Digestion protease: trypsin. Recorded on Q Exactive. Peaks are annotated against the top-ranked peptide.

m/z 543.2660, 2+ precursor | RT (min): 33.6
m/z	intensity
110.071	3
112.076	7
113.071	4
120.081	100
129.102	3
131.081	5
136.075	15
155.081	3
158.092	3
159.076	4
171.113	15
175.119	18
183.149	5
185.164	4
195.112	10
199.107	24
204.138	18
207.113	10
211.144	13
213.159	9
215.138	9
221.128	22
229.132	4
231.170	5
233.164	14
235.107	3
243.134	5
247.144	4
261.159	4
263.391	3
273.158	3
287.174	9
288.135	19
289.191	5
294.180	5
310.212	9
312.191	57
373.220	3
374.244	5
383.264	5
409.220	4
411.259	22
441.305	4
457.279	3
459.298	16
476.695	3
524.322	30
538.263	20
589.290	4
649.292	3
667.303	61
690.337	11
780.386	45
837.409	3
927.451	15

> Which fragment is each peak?
175.119 is y1 | 409.220 is y3 | 538.263 is y4 | 667.303 is y5 | 780.386 is y6 | 927.451 is y7 | 159.076 is b2 | 158.092 is y1-NH3 | 229.132 is y2-NH3 | 649.292 is y5-H2O | 288.135 is b3-H2O | 131.081 is a2 | 207.113 is int(SF-CO) | 215.138 is int(LE-CO) | 233.164 is int(FL-CO) | 235.107 is int(SF) | 243.134 is int(LE) | 261.159 is int(FL) | 120.081 is imm(F) | 136.075 is imm(Y)

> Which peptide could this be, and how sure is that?
ASFLEEYAR
Certainty: confident
Could also be: none

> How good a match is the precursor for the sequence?
-1.4 ppm, based on a calculated m/z of 543.2667.

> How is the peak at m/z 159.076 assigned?
m/z 159.076 is due to b2, that is, the first 2 residues (AS), charge 1+.

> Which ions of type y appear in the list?
y1, y3, y4, y5, y6 and y7.